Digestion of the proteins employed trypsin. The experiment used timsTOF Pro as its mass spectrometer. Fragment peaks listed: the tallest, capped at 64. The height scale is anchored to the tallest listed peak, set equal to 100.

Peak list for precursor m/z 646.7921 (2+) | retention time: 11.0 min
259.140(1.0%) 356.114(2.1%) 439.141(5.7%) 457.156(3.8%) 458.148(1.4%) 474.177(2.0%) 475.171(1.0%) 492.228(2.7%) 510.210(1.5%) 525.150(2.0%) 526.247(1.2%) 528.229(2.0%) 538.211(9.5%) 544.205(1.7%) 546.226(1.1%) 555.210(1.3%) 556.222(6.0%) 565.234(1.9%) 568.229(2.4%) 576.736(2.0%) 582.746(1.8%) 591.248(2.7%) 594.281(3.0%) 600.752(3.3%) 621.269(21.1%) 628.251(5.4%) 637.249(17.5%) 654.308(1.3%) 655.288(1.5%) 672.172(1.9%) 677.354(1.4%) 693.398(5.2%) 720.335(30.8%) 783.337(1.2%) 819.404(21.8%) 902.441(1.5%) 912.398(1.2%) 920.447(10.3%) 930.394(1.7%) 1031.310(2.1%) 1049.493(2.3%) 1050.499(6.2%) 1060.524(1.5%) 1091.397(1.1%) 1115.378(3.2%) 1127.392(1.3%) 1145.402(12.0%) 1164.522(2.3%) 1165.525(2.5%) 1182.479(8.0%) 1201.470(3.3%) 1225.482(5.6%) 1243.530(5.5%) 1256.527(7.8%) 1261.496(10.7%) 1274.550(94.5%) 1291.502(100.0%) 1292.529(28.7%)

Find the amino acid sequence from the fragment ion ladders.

A precursor at m/z 646.7921 with charge 2+ means a neutral mass of 1291.570 Da.

y ions, from the C-terminus, starting at water plus a proton (19.018):
y(n) 492.228: +473.210 = a gap, not read here
y(n) 621.269: +129.041 = E
y(n) 720.335: +99.066 = V
y(n) 819.404: +99.069 = V
y(n) 920.447: +101.043 = T
y(n) 1049.493: +129.046 = E
y(n) 1164.522: +115.029 = D
What is left from the last y ion to MH+: 128.05 = Q

b-ion series, N-terminus onward, starting at 1.007 (a proton):
b(n) 474.177: +473.170 = a gap, not read here
b(n) 930.394: +456.217 = a gap, not read here
Final b -> MH+ less water: 344.17 = a gap, not read here

Joining the ladders at b 930.394 and y 492.228: 129.04 = E

Combined: QDETVVEE(344.17 Da). These steps give only the mass of each gap.

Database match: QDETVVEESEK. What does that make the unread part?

344.17 = SEK (calculated 344.170)
The peptide's calculated mass is 1291.578 Da.

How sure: 99%
Peak assignments: b4-NH3 457.156 | b4 474.177 | y4 492.228 | b5-NH3 556.222 | y5 621.269 | b6-H2O 654.308 | b6-NH3 655.288 | y6 720.335 | b7-H2O 783.337 | y7 819.404 | y8-H2O 902.441 | b8-H2O 912.398 | y8 920.447 | b8 930.394 | y9 1049.493 | y10 1164.522 | y10 isotope 1165.525